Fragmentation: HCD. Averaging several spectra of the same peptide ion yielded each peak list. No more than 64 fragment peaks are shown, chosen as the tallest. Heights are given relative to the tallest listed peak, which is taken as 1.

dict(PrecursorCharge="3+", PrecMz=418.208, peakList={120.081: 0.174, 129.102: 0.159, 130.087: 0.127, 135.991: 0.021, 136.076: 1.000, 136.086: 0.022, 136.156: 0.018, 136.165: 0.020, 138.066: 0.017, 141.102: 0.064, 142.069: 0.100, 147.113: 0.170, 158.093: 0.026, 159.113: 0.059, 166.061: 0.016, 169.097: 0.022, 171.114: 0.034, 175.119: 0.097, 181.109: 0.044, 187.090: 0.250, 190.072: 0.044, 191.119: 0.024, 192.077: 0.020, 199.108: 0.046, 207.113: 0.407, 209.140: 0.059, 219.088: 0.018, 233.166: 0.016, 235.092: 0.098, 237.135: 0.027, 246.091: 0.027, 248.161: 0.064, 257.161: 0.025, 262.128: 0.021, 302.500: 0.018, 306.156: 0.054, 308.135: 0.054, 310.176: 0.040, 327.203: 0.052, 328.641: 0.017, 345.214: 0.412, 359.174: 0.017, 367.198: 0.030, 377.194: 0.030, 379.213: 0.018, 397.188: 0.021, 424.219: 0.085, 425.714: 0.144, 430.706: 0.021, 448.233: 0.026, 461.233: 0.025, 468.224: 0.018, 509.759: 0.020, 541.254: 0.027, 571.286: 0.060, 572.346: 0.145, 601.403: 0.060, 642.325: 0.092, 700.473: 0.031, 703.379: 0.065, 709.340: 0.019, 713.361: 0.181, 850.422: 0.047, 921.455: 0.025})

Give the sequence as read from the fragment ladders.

The 3+ precursor ion, m/z 418.208, has neutral mass 1251.602 Da.

y-ion series, C-terminus onward, starting at 19.018 (water plus a proton):
y1 147.113: +128.095 = K
y2 310.176: +163.063 = Y
y3 367.198: +57.022 = G
y4 424.219: +57.021 = G
y5 571.286: +147.067 = F
y6 642.325: +71.039 = A
y7 713.361: +71.036 = A
y8 850.422: +137.061 = H
y9 921.455: +71.033 = A
From the final y ion to the whole peptide (MH+): 331.15 = unidentified residues

These steps get as far as (331.15 Da)AHAAFGGYK, leaving the gaps open.

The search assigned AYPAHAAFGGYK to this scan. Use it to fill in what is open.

331.15 = AYP (calculated 331.153)
Peptide mass: 1251.604 Da (calculated).

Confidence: 99%
Assigned peaks: y(1) 147.113 | y(2) 310.176 | y(3) 367.198 | y(4) 424.219 | y(5) 571.286 | y(6) 642.325 | y(7) 713.361 | y(8) 850.422 | y(8)++ 425.714 | y(9) 921.455 | y(9)++ 461.233 | y(10)++ 509.759 | y(1)-H2O 129.102 | y(1)-NH3 130.087 | a(2) 207.113 | int PA-CO 141.102 | int PA 169.097 | int PAH 306.156 | int PAHA 377.194 | int PAHAA 448.233 | immonium F 120.081 | immonium Y 136.076